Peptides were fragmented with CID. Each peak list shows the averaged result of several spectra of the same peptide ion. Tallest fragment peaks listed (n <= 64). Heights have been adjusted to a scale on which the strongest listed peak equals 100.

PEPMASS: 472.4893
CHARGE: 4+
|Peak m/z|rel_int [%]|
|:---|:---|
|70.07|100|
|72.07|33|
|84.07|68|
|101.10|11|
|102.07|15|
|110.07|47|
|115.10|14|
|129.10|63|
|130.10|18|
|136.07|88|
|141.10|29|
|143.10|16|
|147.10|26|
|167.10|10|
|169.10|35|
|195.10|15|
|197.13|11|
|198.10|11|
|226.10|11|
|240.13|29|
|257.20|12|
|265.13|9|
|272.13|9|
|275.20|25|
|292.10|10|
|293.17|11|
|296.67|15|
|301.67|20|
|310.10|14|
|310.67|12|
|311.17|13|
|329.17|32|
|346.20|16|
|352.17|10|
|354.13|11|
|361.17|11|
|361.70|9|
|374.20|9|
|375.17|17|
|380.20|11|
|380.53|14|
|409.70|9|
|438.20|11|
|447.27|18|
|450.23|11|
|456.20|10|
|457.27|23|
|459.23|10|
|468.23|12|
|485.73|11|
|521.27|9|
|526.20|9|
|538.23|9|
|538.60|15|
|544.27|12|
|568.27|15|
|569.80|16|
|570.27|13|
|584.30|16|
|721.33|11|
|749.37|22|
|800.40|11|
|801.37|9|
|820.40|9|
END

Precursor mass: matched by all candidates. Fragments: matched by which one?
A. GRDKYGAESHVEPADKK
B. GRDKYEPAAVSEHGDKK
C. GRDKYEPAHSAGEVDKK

Candidate B, GRDKYEPAAVSEHGDKK. Matching b and y ions: 8 for A, 16 for B and 12 for C.

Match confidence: 99%
What each peak is: {"70.07": "imm(P)", "129.10": "y1-H2O", "240.13": "int(PAA)", "257.20": "y2-H2O", "275.20": "y2", "301.67": "b5-H2O++", "310.67": "b5++", "329.17": "b3", "380.20": "y11+++", "380.53": "y11+++ 13C", "447.27": "y4", "450.23": "y8++", "457.27": "b4", "459.23": "b8++", "468.23": "prec-NH3++++", "485.73": "y9++", "521.27": "y10++", "538.23": "b15+++", "544.27": "b10++", "569.80": "y11++", "584.30": "y5", "749.37": "b6", "800.40": "y7"}